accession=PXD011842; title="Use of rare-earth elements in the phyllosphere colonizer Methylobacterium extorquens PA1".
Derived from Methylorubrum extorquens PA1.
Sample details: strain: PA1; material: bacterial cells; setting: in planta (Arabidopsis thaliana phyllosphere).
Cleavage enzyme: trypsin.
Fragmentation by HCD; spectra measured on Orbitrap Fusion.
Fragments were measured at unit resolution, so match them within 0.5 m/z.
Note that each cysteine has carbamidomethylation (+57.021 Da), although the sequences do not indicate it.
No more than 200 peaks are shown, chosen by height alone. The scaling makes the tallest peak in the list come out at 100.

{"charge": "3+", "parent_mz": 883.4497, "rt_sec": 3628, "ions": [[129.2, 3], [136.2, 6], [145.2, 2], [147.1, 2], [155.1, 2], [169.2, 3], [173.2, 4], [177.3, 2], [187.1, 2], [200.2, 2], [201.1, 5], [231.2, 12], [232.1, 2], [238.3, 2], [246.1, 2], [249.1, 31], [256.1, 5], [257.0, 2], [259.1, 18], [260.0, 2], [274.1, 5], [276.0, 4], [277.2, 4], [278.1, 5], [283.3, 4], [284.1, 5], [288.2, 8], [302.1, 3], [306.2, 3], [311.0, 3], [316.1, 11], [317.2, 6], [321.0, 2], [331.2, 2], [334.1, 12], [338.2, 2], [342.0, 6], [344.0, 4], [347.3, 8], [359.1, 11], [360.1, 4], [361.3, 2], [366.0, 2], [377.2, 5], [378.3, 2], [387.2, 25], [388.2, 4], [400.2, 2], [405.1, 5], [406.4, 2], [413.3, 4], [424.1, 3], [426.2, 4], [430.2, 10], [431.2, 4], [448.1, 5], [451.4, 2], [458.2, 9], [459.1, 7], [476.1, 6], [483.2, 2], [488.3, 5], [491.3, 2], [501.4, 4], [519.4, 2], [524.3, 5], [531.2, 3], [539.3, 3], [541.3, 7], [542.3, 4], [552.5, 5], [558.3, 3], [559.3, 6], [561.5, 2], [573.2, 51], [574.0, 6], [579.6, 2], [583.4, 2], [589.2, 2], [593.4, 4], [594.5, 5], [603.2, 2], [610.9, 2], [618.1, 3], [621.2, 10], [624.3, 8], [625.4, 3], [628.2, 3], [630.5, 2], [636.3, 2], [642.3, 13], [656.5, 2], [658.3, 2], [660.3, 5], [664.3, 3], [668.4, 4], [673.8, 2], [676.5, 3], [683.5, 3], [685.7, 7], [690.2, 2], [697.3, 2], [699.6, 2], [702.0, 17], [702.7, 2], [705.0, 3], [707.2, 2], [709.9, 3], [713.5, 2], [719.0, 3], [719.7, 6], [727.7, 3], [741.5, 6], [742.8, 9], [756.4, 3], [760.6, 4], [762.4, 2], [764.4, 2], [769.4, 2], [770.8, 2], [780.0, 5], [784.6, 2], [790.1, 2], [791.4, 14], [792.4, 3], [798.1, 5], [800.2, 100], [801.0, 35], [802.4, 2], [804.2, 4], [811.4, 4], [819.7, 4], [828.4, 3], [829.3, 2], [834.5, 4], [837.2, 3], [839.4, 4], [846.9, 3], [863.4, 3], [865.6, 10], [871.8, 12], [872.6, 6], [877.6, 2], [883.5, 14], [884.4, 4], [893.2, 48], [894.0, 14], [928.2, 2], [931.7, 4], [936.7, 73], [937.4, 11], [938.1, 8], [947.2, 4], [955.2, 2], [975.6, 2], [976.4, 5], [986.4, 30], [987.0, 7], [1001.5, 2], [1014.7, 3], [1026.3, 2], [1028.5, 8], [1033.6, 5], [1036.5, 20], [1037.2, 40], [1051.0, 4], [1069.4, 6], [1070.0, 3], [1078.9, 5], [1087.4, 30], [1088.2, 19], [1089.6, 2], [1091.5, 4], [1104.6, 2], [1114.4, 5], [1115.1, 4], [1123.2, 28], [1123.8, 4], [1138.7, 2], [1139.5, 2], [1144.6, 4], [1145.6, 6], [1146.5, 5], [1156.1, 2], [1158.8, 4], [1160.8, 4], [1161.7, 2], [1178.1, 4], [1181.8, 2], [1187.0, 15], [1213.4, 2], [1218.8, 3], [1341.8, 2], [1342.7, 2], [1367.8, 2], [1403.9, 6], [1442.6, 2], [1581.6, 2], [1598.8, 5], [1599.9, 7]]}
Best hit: EFGAATTVSWPVGQGGKGNEGVTATVK, high, 98%
Mods: none
Error: +1.2 ppm
Explained intensity: 35%
Bonds covered: 14 of 26
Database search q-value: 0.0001
Observed mass: 2647.327 Da
Residues whose order the peaks leave open: E1-F2, P11-V12, G13-K17, G18-A24
Fragment matches: 147.1: y1, 246.1: y2, 249.1: a2, 259.1: b2-H2O, 316.1: b3-H2O, 334.1: b3, 347.3: y3, 387.2: b4-H2O, 388.2: b4-H2O isotope, 405.1: b4, 458.2: b5-H2O, 476.1: b5, 702.0: y15(2+), 800.2: y17(2+), 893.2: y18(2+), 936.7: y19(2+), 975.6: y10, 986.4: y20(2+), 1036.5: y21(2+), 1087.4: y22(2+), 1187.0: y25(2+), 1598.8: y17